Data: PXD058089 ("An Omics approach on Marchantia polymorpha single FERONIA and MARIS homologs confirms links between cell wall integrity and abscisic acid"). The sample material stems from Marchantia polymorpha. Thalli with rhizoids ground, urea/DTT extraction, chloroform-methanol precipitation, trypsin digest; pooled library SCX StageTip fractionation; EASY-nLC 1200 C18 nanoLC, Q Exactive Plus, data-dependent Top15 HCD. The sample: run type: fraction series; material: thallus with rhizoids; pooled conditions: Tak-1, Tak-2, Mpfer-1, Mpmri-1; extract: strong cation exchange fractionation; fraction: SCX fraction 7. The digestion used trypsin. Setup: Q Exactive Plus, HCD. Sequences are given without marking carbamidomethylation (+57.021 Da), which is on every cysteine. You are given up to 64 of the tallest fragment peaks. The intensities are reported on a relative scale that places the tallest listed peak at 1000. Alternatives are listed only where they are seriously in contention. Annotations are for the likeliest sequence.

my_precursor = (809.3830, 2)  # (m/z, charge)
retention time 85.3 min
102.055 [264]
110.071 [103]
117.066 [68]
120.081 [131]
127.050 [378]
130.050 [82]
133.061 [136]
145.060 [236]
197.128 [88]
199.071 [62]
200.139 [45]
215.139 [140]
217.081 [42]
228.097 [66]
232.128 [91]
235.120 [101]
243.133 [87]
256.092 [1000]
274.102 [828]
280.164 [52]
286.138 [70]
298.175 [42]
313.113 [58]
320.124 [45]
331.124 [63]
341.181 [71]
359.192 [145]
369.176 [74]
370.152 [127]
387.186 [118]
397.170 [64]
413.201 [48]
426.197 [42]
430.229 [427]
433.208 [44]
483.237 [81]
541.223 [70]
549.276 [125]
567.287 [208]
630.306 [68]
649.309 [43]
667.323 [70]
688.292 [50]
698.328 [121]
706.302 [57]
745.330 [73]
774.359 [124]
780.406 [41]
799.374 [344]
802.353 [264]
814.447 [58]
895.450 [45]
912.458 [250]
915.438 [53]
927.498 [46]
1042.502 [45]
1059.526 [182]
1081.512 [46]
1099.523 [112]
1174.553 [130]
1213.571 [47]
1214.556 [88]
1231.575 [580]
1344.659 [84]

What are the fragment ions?
133.061 y1
232.128 y2
430.229 y4
567.287 y5
698.328 y6
799.374 y7
912.458 y8
1059.526 y9
1174.553 y10
1231.575 y11
1344.659 y12
145.060 b2
274.102 b3
387.186 b4
706.302 b7
413.201 y4-NH3
549.276 y5-H2O
1042.502 y9-NH3
1213.571 y11-H2O
1214.556 y11-NH3
127.050 b2-H2O
256.092 b3-H2O
369.176 b4-H2O
426.197 b5-H2O
541.223 b6-H2O
688.292 b7-H2O
117.066 a2
359.192 a4
197.128 int(LT-H2O)
199.071 int(SE-H2O)
215.139 int(LT)
217.081 int(SE)
235.120 int(HP)
243.133 int(EI)
280.164 int(PTV-H2O)
286.138 int(IGD)
298.175 int(PTV)
320.124 int(GDF)
370.152 int(TMH)
433.208 int(IGDF)
483.237 int(LTMH)
102.055 immonium E
110.071 immonium H
120.081 immonium F

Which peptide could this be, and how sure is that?
GSEIGDFLTMHPTVN (confidence 99%)

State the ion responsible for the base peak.
m/z 256.092, ion b3-H2O, the first 3 residues (GSE), charge 1+ after loss of water.

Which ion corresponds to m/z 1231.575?
That's y11 at m/z 1231.575, in other words the last 11 residues (GDFLTMHPTVN), charge 1+.

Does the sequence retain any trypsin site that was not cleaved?
Zero.

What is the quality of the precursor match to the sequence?
m/z calculated: 809.3825. Resulting error: +0.6 ppm.